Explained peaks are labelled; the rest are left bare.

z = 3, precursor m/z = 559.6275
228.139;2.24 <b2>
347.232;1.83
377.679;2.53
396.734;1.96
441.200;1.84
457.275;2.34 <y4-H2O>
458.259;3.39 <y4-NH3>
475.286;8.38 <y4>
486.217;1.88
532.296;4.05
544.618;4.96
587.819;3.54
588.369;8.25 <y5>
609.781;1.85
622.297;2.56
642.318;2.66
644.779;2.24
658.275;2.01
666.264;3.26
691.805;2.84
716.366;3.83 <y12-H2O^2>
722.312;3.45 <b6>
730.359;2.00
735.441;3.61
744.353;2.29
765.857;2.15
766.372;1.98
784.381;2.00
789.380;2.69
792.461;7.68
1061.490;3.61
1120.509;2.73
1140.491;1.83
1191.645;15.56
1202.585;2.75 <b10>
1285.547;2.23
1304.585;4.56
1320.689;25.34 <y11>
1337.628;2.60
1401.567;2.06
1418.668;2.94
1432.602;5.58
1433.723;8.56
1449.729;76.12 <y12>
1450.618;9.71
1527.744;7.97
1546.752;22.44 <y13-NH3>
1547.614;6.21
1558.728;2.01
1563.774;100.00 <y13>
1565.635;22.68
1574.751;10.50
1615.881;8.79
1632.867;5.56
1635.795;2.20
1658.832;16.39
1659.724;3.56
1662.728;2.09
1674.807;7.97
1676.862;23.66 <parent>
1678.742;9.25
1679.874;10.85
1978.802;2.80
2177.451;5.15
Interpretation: LNEFM[Oxidation]AGFYIITNK, 45%

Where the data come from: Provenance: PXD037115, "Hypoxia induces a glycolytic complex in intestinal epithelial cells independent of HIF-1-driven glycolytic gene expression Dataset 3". Derived from Homo sapiens. Peptides were generated by digestion with trypsin. Measurements were performed with Q Exactive as the instrument. The peak lists were processed by MaxQuant, which moves fragments of known charge to their 1+ m/z.